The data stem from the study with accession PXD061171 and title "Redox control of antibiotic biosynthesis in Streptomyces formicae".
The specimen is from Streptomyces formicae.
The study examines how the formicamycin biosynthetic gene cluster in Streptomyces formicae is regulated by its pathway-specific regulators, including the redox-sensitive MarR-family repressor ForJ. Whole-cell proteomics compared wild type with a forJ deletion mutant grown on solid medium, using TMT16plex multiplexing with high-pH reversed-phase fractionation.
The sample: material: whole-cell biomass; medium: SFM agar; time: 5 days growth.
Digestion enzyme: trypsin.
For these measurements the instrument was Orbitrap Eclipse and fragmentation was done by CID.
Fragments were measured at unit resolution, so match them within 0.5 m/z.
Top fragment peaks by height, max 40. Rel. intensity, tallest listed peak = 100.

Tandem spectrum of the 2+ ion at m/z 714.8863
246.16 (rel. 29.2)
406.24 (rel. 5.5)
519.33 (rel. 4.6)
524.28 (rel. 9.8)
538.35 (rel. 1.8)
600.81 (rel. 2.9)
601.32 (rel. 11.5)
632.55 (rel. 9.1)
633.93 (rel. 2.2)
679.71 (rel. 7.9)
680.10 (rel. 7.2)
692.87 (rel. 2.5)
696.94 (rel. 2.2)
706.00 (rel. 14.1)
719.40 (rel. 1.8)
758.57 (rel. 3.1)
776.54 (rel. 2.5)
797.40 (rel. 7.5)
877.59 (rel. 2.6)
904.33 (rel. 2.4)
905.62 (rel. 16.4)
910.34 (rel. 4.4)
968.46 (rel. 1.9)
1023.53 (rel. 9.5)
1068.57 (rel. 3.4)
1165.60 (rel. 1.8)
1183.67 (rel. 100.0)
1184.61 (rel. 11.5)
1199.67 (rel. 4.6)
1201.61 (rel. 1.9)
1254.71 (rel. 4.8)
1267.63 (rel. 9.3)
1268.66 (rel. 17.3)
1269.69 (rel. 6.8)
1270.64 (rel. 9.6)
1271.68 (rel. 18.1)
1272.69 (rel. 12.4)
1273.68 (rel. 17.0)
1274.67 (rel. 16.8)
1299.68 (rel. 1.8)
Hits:
1. (tmtpro)-TLLSGEYDAR (99%)
Mods: a TMTpro tag on the N-terminus; Elemental formula: C56[13C]7H102N14[15N]2O21; Theoretical neutral mass: 1427.7581 Da; Precursor mass error: -0.0 ppm; Bonds covered: 9 of 9; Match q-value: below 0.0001; Protein match: Peptide chain release factor 2 (prfB, A0A291Q8M4); Species: Streptomyces formicae; Measured neutral mass: 1427.758 Da; Order not fixed by the main ion series: none
Identified fragments: 246.16 is y2 +AR | 524.28 is y4 +YD | 797.40 is y7 +SGE | 910.34 is y8 +L | 1023.53 is y9 +L | 406.24 is b1 +(tmtpro)-T | 519.33 is b2 +L | 632.55 is b3 +L | 719.40 is b4 +S | 776.54 is b5 +G | 905.62 is b6 +E | 1068.57 is b7 +Y | 1183.67 is b8 +D | 1254.71 is b9 +A | 758.57 is b5-18 | 1165.60 is b8-18 | 877.59 is a6 | 706.00 is parent-18^2+ | 1184.61 is b8 13C